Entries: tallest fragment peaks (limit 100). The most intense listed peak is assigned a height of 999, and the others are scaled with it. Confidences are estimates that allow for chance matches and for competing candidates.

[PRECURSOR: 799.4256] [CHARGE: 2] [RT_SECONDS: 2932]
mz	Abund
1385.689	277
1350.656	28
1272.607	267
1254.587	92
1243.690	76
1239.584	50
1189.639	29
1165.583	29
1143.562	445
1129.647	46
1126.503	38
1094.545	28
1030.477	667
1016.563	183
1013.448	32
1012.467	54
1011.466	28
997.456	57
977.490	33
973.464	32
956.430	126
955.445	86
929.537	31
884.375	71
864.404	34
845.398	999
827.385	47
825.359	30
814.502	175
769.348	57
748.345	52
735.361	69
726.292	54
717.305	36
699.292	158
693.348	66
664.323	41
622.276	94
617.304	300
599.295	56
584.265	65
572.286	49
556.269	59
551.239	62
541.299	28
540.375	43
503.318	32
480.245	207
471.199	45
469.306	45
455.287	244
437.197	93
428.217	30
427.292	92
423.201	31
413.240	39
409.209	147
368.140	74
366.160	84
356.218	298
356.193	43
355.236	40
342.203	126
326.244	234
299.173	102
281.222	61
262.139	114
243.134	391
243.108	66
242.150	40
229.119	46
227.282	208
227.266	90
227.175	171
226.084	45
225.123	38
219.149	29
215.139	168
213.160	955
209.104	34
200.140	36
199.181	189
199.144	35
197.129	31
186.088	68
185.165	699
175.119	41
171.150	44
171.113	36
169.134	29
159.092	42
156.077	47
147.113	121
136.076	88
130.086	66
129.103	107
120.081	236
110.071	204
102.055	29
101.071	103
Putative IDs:
- VLLELGQPMHAFDK 99%
PTMs: none | Molecular formula: C73H116N18O20S | Theoretical neutral mass: 1596.8334 Da | Intensity explained: 77% | Bonds covered: 12 of 13 | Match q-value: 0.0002 | Peptide ends: one end was not made by the enzyme | Order not shown by the fragments: V1-L2
Ion assignments: 147.113 is y1+; 262.139 is y2+; 409.209 is y3+; 480.245 is y4+; 617.304 is y5+; 748.345 is y6+; 845.398 is y7+; 423.201 is y7++; 973.464 is y8+; 1030.477 is y9+; 1143.562 is y10+; 572.286 is y10++; 1272.607 is y11+; 1385.689 is y12+; 693.348 is y12++; 213.160 is b2+; 326.244 is b3+; 455.287 is b4+; 1189.639 is b11+; 129.103 is y1-H2O+; 130.086 is y1-NH3+; 599.295 is y5-H2O+; 827.385 is y7-H2O+; 955.445 is y8-H2O+; 956.430 is y8-NH3+; 1012.467 is y9-H2O+; 1013.448 is y9-NH3+; 1254.587 is y11-H2O+; 185.165 is a2+; 427.292 is a4+; 171.113 is LG internal; 186.088 is GQ internal; 199.181 is LL-CO internal; 209.104 is HA internal; 215.139 is LE-CO internal; 225.123 is LE-H2O internal; 227.175 is LL internal; 243.134 is LE internal; 299.173 is LGQ internal; 356.218 is LLE internal; 366.160 is PMH internal; 413.240 is LELG internal; 428.217 is ELGQ internal; 437.197 is PMHA internal; 469.306 is LLEL internal; 471.199 is HAFD internal; 584.265 is PMHAF internal; 699.292 is PMHAFD internal; 101.071 is imm(Q); 102.055 is imm(E); 110.071 is imm(H); 120.081 is imm(F)

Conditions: Proteins were digested with trypsin. MS2 fragmentation method: HCD.